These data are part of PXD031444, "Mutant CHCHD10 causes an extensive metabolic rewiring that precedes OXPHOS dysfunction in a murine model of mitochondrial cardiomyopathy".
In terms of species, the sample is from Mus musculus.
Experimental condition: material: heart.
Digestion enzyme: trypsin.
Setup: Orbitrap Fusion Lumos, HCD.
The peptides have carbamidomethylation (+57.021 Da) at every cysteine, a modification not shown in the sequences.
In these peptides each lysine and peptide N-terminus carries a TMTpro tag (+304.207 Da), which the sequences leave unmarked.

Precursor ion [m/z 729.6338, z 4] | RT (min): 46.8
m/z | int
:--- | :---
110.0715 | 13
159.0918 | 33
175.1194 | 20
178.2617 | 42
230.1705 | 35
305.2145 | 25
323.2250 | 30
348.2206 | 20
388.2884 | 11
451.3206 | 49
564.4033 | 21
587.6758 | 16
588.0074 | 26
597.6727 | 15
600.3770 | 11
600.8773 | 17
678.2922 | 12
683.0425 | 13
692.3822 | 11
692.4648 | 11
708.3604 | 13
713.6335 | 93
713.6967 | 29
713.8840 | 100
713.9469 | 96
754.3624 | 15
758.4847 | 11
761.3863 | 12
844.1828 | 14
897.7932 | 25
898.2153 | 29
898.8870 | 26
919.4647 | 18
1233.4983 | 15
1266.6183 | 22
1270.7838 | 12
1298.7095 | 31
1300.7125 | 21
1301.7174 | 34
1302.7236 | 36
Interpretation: SAETEKEM(+15.99)ANMKEEFGR
Reliability: 0.30
Next best: SAETEKEMANM(+15.99)KEEFGR 0.30
Peak identities under the best match:
- 713.8840: parent-CH4SO++++ isotope
- 713.6335: parent-CH4SO++++
- 305.2145: intact tag
- 175.1194: y1+
- 692.3822: b7++